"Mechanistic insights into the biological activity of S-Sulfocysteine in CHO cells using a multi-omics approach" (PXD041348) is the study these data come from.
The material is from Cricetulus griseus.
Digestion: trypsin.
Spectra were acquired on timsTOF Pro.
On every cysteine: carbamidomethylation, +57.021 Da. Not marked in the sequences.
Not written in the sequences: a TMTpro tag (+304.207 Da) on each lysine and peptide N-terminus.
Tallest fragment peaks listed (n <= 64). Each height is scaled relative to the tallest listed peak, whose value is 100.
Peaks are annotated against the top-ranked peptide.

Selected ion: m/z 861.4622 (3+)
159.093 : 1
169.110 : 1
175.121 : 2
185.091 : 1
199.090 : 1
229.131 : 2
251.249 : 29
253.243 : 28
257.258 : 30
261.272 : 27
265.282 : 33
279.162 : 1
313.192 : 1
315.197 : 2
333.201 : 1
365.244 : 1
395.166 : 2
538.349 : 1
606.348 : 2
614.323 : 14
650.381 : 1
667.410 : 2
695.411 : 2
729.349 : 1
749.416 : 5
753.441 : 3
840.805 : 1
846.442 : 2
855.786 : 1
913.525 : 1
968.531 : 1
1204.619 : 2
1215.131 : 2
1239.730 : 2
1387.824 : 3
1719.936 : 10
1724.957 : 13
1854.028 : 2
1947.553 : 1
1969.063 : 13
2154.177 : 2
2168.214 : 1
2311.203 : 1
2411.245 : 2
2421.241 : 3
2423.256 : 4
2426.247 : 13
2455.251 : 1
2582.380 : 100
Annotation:
y1: 175.121
y6: 614.323
y7: 729.349
y10: 1387.824
b3: 606.348
b11: 1854.028
b12: 1969.063
b16: 2311.203
b17^2+: 1204.619
parent-NH3^3+: 855.786
parent: 2582.380
Rank 1: SVDNSLCDLLKDPSASPR
Match confidence: 90%
Alternative assignments: n/a
Elemental formula: C97[13C]14H186N26[15N]4O37S; Calculated mass: 2581.3667 Da; Mass error: -0.7 ppm; Matched intensity: 38%; Backbone bonds with an ion: 6 of 17; Protein: Rho guanine nucleotide exchange factor 10 (Arhgef10, A0A9J7J650); Taxon: Cricetulus griseus; Measured neutral mass: 2581.365 Da; Order not shown by the fragments: S1-D3, N4-D8, L9-K11, P13-S16